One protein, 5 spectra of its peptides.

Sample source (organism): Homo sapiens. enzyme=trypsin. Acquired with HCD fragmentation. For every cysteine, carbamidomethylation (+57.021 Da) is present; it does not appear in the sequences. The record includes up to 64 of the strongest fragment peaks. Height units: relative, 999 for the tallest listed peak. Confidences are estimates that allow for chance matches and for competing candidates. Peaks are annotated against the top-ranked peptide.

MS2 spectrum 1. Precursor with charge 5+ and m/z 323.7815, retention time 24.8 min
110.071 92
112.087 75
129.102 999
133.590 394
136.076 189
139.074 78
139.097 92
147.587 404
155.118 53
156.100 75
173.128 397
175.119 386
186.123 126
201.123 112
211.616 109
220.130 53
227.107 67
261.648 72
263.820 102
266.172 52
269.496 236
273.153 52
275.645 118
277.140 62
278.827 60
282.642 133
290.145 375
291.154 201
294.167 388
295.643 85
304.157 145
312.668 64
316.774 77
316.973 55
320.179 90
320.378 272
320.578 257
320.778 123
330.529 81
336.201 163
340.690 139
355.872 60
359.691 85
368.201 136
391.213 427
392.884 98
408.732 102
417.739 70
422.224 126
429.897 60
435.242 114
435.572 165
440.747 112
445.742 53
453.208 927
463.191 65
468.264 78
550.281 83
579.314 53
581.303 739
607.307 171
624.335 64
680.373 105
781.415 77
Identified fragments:
175.12  y1 +R
290.15  y2 +D
453.21  y3 +Y
227.11  y3++
581.30  y4 +K
291.15  y4++
680.37  y5 +V
340.69  y5++
781.42  y6 +T
391.21  y6++
440.75  y7++ +V
355.87  y9+++ +GK
294.17  b2 +RH
147.59  b2++
422.22  b3 +Q
211.62  b3++
550.28  b4 +Q
275.65  b4++
607.31  b5 +G
304.16  b5++
368.20  b6++ +K
417.74  b7++ +V
278.83  b7+++
468.26  b8++ +T
282.64  y4-NH3++
277.14  b2-NH3
139.07  b2-NH3++
295.64  b5-NH3++
359.69  b6-NH3++
408.73  b7-H2O++
266.17  a2
320.18  p-H2O^5
320.38  p-NH3^5
173.13  VT-CO internal
186.12  GK internal
201.12  VT internal
110.07  imm. H
112.09  imm. R-NH3
136.08  imm. Y
320.58  p-NH3^5 isotope
320.78  p-NH3^5 2nd isotope
Top hit: RHQQGKVTVKYDR (near certain)

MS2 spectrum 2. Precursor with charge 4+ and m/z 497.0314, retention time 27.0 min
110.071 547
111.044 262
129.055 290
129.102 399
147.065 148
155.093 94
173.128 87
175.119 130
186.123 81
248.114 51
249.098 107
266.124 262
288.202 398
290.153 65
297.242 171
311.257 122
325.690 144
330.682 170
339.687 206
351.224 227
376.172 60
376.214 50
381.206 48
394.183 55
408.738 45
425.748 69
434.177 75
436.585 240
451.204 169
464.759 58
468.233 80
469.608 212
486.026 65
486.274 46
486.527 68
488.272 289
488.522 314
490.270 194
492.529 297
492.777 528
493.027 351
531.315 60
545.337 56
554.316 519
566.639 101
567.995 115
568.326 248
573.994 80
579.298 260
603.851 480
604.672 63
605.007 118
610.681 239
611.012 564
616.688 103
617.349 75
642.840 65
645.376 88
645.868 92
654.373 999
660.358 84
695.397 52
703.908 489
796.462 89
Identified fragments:
175.12  y1 +R
288.20  y2 +L
545.34  y4 +KE
351.22  y5++ +R
408.74  y6++ +D
490.27  y7++ +Y
554.32  y8++ +K
603.85  y9++ +V
654.37  y10++ +T
436.59  y10+++
703.91  y11++ +V
469.61  y11+++
796.46  y13++ +GK
531.32  y13+++
573.99  y14+++ +Q
616.69  y15+++ +Q
266.12  b2 +HQ
394.18  b3 +Q
451.20  b4 +G
579.30  b5 +K
290.15  b5++
339.69  b6++ +V
642.84  b11++
566.64  b14+++ +RKE
695.40  y11-NH3++
248.11  b2-H2O
249.10  b2-NH3
376.17  b3-H2O
434.18  b4-NH3
660.36  b6-H2O
330.68  b6-H2O++
381.21  b7-H2O++
492.53  p-H2O++++
492.78  p-NH3++++
186.12  GK internal
110.07  imm. H
493.03  p-NH3++++ isotope
Top hit: HQQGKVTVKYDRKELR (near certain)

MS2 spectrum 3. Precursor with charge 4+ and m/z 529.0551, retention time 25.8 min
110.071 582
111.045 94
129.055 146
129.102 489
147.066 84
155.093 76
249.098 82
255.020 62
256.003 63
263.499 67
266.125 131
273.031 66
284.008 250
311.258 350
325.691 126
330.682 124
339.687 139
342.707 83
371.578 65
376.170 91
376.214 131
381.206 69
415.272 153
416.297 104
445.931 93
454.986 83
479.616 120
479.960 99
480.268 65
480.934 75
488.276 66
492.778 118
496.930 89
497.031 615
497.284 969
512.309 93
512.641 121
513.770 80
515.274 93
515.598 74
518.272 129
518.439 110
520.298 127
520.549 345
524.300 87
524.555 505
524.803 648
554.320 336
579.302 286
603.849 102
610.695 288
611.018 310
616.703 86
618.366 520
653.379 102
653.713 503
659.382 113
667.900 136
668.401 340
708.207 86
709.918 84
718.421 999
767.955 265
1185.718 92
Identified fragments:
416.30  y3 +LRK
415.27  y6++ +RKE
554.32  y8++ +YD
618.37  y9++ +K
667.90  y10++ +V
718.42  y11++ +T
767.96  y12++ +V
512.31  y12+++
616.70  y15+++ +QGK
659.38  y16+++ +Q
266.13  b2 +HQ
579.30  b5 +QGK
339.69  b6++ +V
480.93  b12+++
129.10  y1-H2O
709.92  y11-NH3++
249.10  b2-NH3
376.17  b3-H2O
330.68  b6-H2O++
381.21  b7-H2O++
524.56  p-H2O++++
524.80  p-NH3++++
110.07  imm. H
512.64  y12+++ isotope
Top hit: HQQGKVTVKYDRKELRK (near certain)

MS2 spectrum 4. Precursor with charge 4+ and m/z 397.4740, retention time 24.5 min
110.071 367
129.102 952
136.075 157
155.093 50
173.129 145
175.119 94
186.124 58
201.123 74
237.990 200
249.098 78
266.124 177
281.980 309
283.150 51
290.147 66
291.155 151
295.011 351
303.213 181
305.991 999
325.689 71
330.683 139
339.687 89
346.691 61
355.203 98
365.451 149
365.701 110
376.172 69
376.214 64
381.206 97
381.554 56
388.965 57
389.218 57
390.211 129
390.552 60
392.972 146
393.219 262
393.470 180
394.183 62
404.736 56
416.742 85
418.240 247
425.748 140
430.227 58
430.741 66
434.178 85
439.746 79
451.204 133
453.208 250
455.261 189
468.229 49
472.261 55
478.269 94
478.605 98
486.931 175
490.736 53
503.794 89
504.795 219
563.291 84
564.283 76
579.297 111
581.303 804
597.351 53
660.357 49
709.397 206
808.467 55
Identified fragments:
303.21  y2 +RK
418.24  y3 +D
581.30  y4 +Y
291.16  y4++
709.40  y5 +K
355.20  y5++
808.47  y6 +V
404.74  y6++
455.26  y7++ +T
504.80  y8++ +V
597.35  y10++ +GK
266.12  b2 +HQ
394.18  b3 +Q
451.20  b4 +G
579.30  b5 +K
339.69  b6++ +V
390.21  b7++ +T
439.75  b8++ +V
503.79  b9++ +K
390.55  b10+++ +Y
129.10  y1-H2O
563.29  y4-H2O
346.69  y5-NH3++
249.10  b2-NH3
376.17  b3-H2O
434.18  b4-NH3
660.36  b6-H2O
330.68  b6-H2O++
381.21  b7-H2O++
430.74  b8-H2O++
392.97  p-H2O++++
393.22  p-NH3++++
173.13  VT-CO internal
186.12  GK internal
201.12  VT internal
110.07  imm. H
136.08  imm. Y
393.47  p-NH3++++ isotope
Top hit: HQQGKVTVKYDRK (near certain)

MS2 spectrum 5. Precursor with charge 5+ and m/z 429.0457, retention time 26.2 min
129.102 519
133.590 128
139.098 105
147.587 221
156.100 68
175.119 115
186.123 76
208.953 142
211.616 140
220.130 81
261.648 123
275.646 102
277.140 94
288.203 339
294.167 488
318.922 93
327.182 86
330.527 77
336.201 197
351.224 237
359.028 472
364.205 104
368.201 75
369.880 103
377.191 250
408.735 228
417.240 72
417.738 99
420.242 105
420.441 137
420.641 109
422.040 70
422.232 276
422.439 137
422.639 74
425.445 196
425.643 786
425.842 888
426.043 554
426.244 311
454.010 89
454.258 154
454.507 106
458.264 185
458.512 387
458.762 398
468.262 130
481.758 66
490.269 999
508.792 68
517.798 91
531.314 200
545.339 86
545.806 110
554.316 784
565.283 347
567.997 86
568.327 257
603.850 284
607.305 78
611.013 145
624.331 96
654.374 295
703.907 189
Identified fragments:
175.12  y1 +R
288.20  y2 +L
417.24  y3 +E
545.34  y4 +K
351.22  y5++ +R
408.74  y6++ +D
490.27  y7++ +Y
327.18  y7+++
554.32  y8++ +K
369.88  y8+++
603.85  y9++ +V
654.37  y10++ +T
703.91  y11++ +V
531.31  y13+++ +GK
294.17  b2 +RH
147.59  b2++
211.62  b3++ +Q
275.65  b4++ +Q
607.31  b5 +G
368.20  b6++ +K
417.74  b7++ +V
468.26  b8++ +T
517.80  b9++ +V
481.76  y7-NH3++
545.81  y8-NH3++
277.14  b2-NH3
508.79  b9-H2O++
425.45  p-H2O^5
425.64  p-NH3^5
186.12  GK internal
425.84  p-NH3^5 isotope
426.04  p-NH3^5 2nd isotope
426.24  p-NH3^5 3rd isotope
Top hit: RHQQGKVTVKYDRKELR (near certain)

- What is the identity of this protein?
  Protein phosphatase 1 regulatory subunit 14C (PPP1R14C, Q8TAE6).

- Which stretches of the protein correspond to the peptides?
  RHQQGKVTVKYDR (66-78), RHQQGKVTVKYDRKELR (66-82), HQQGKVTVKYDRK (67-79), HQQGKVTVKYDRKELR (67-82), HQQGKVTVKYDRKELRK (67-83).

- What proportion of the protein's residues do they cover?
  The sequence coverage is 18 of 165 residues, equal to 11%.